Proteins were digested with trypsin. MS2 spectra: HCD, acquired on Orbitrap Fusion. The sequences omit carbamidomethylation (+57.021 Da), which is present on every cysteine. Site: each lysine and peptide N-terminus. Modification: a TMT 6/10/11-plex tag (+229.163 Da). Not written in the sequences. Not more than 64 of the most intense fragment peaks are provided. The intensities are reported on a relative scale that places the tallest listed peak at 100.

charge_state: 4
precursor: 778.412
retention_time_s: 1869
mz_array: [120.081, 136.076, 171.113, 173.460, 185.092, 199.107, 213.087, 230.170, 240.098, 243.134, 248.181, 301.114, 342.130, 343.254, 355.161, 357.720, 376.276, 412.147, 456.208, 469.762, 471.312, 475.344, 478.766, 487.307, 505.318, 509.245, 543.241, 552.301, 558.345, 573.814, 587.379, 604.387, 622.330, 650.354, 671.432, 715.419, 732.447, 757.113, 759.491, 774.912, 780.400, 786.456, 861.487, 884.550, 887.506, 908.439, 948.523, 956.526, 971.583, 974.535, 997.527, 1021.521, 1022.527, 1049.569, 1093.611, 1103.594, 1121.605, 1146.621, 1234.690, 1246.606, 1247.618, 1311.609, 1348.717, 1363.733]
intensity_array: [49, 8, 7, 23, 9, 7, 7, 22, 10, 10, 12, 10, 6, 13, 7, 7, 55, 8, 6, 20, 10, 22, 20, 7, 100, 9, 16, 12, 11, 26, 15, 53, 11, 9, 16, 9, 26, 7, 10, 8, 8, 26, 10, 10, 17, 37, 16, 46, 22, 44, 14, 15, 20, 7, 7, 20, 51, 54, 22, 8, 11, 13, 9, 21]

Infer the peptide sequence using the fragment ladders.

The neutral mass calculated from the precursor m/z 778.412 and charge 4+ is 3109.619 Da.

We read the y series from the C-terminus, starting from water plus a proton (19.018):
y1 376.276: +357.258 = K(+229.16)
y2 505.318: +129.042 = E
y3 604.387: +99.069 = V
y4 732.447: +128.060 = Q
y5 861.487: +129.040 = E
y6 948.523: +87.036 = S
y7 1049.569: +101.046 = T
y8 1146.621: +97.052 = P
y10 1348.717: +202.096 = a gap that fits A + M, or T + T (order open)
From: last y ion; to: whole peptide (MH+); difference: 1761.91 = a gap, left open

Take a proton (1.007) as the start and read the b series from the N-terminus:
b1 343.254: +342.247 = L/I with the terminal +229.16
b2 471.312: +128.058 = Q
b3 558.345: +87.033 = S
b4 671.432: +113.087 = L/I
b5 786.456: +115.024 = D
b6 887.506: +101.050 = T
b7 974.535: +87.029 = S
b8 1121.605: +147.070 = F
b9 1234.690: +113.085 = L/I
b10 1363.733: +129.043 = E

Between the cleavages of b 1363.733 and y 1348.717, by the precursor mass: 399.18 = a gap, left open

Partial sequence: LQSLDTSFLE(399.18 Da)(202.096 Da)PTSEQVEK. L is written for L/I.

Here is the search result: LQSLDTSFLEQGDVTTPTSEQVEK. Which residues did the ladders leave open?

- QGDV: calculated 399.175, observed 399.18
- TT: calculated 202.095, observed 202.096
Whole peptide: calculated 3109.607 Da, measured 3109.619.

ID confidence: 99%
Peak identities: 505.318 -> y(2), 376.276 -> y(1), 1146.621 -> y(8), 604.387 -> y(3), 1121.605 -> b(8), 120.081 -> F immonium, 956.526 -> b(7)-H2O, 974.535 -> b(7), 573.814 -> y(8)++, 786.456 -> b(5), 732.447 -> y(4), 1234.690 -> b(9), 230.170 -> whole tag, 1363.733 -> b(10), 1103.594 -> b(8)-H2O, 887.506 -> b(6), 948.523 -> y(6), 671.432 -> b(4), 543.241 -> int. PTSEQ, 343.254 -> b(1), 558.345 -> b(3), 243.134 -> int. LE, 301.114 -> int. QGD, 471.312 -> b(2), 861.487 -> y(5), 1348.717 -> y(10), 715.419 -> y(4)-NH3, 199.107 -> int. TP, 357.720 -> y(4)-H2O++, 487.307 -> y(2)-H2O, 171.113 -> int. TP-CO, 1093.611 -> a(8), 1049.569 -> y(7)
Apparently also in the isolation window: CFIEEIPDETM[Oxidation]VIGNYR (3+), giving 509.245 -> y(4), 622.330 -> y(5), 650.354 -> b(3), 908.439 -> b(5), 1021.521 -> b(6)